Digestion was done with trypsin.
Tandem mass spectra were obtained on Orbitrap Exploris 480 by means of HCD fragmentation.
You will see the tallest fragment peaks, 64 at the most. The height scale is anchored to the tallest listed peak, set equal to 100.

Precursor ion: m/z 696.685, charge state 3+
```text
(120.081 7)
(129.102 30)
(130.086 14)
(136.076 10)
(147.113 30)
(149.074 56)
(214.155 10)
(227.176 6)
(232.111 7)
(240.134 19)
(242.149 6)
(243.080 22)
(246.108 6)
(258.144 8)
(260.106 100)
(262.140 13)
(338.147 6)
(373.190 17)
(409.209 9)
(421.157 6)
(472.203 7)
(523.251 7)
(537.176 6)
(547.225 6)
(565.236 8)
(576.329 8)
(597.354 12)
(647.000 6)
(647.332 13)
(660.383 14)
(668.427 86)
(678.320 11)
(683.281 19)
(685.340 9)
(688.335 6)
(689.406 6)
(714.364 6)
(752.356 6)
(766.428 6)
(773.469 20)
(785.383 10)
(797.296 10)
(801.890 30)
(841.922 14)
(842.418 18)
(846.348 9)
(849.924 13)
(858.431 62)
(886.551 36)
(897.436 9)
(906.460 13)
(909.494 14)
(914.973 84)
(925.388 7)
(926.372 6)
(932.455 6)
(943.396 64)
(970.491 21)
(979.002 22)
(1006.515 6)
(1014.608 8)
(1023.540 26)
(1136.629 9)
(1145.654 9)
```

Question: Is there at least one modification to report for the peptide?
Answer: Yes, list carbamidomethylation on C12.

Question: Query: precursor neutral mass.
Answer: From (m/z − 1.00728) × 3 we get 2087.033 Da.

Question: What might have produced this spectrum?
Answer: MQILVERFKPYC[+57.0215]NFDK
Conf.: 0.99
Close rivals: -

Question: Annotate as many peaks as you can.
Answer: {"y1": 147.11, "y2": 262.14, "y3": 409.21, "y4": 523.25, "y5": 683.28, "y6": 846.35, "y7": 943.40, "y7^2+": 472.20, "y11^2+": 752.36, "y12^2+": 801.89, "y13^2+": 858.43, "y14^2+": 914.97, "y15^2+": 979.00, "b2": 260.11, "b3": 373.19, "b9": 1145.65, "y1-18": 129.10, "y1-17": 130.09, "y7-18": 925.39, "y7-17": 926.37, "y13-17^2+": 849.92, "y14-17^2+": 906.46, "y15-17^2+": 970.49, "b2-17": 243.08, "a2": 232.11, "int(QI-28)": 214.16, "int(IL)": 227.18, "int(QI)": 242.15, "int(PYC[+57.0215])": 421.16, "int(C[+57.0215]NFD)": 537.18, "int(PYC[+57.0215]NFD)": 797.30, "imm(F)": 120.08, "imm(Y)": 136.08}